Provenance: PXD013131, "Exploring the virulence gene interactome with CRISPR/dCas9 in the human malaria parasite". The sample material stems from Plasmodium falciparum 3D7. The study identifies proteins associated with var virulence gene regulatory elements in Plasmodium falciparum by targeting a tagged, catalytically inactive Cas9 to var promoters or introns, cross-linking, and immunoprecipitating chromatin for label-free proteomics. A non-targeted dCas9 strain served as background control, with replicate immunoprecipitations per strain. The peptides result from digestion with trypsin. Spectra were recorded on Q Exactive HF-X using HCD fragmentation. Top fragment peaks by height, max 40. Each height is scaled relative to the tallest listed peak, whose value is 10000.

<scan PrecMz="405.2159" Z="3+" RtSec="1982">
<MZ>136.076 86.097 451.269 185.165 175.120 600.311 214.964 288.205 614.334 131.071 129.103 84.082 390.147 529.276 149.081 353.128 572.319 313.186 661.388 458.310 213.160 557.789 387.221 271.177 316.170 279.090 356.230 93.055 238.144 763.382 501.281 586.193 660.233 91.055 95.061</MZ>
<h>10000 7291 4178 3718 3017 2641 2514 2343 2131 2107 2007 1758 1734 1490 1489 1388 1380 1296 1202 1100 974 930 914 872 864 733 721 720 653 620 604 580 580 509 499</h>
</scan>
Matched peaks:
136.076: imm. Y
86.097: imm. L/I
451.269: y3
175.120: y1
600.311: b6
288.205: y2
614.334: y4
529.276: b5
572.319: a6
557.789: y9^2+
271.177: y2-NH3
763.382: b7
501.281: a5
Interpretation: VDRSAAYYLR, 0.99
Modifications: none; Chemical formula: C54H84N16O16; Monoisotopic mass: 1212.6251 Da; Explained intensity: 57%; Bond coverage: 6 of 9; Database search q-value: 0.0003; Source protein: S-adenosylmethionine synthase (PF3D7_0922200, Q7K6A4); Species: Plasmodium falciparum; Order not fixed by the main ion series: D2-A5